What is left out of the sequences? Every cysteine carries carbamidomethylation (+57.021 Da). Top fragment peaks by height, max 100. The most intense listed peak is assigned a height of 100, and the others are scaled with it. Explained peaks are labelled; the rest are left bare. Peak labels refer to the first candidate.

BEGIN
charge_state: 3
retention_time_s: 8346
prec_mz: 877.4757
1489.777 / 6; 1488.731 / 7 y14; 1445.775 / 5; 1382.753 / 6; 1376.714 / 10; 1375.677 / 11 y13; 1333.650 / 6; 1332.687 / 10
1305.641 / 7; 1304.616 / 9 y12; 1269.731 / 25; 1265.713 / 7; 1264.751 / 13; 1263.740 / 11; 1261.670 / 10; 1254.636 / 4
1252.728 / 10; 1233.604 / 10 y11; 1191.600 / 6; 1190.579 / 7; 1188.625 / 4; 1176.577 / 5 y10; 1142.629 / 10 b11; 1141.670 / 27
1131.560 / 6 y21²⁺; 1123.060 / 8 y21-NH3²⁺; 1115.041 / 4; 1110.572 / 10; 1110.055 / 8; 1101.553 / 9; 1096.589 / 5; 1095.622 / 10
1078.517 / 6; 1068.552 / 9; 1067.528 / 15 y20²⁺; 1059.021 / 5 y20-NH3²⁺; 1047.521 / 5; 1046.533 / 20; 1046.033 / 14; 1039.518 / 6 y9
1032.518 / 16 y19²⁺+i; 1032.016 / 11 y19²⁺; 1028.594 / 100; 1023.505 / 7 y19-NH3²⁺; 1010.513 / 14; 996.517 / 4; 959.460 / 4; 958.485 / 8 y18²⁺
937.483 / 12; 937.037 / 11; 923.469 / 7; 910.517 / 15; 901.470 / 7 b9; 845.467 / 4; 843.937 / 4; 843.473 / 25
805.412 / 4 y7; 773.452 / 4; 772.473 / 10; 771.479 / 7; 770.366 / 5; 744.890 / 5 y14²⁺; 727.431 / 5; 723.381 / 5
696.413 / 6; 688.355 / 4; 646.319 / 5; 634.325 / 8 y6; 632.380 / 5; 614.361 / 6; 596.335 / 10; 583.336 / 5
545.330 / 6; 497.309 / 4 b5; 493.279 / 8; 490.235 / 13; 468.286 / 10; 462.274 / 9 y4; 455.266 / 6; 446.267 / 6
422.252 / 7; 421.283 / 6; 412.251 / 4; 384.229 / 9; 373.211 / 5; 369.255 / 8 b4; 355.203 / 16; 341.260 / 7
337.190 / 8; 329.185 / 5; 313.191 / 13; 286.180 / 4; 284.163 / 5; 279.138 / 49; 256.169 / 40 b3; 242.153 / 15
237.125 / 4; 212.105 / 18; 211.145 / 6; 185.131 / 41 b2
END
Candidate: IAALQAFADQLIAAGHYAK(+43.01)GDISSR [0.85]
Modifications: carbamylation on K19
Chemical formula: C116H184N34O36
Mass error: +16.7 ppm
Backbone bonds with an ion: 16 of 24
Organism: Homo sapiens
Order taken from the database: I1-A2, A8-D9, Q10-L11, Y17-A18, G20-D21, I22-R25

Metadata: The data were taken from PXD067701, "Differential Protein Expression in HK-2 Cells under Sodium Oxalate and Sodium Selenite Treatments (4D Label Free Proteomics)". Source organism: Homo sapiens. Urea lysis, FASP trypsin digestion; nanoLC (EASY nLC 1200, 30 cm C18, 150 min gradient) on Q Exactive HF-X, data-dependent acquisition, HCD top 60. Conditions of this sample: strain: HK-2; material: cells; treatment: sodium oxalate. Digestion of the proteins employed trypsin. The fragmentation method was HCD.